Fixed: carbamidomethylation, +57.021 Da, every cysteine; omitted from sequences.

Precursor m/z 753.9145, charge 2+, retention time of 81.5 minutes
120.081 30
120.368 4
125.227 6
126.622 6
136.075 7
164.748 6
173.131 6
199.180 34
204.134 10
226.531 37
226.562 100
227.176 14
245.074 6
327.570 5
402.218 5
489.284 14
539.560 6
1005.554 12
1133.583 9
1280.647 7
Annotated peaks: 120.081 = imm F, 199.180 = a2, 204.134 = y2, 227.176 = b2, 489.284 = y4, 1133.583 = y10, 1280.647 = y11
Top candidate: IIFSETEVVWVGK (prob. 0.90)
Molecular formula: C72H111N15O20
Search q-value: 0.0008
Source protein: Uncharacterized protein (FOMPIDRAFT_1156848, S8FTQ8)

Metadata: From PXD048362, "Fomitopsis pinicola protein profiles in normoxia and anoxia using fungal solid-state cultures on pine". Organism: Fomitopsis pinicola. Protease: trypsin. The instrument used was Orbitrap Exploris 480.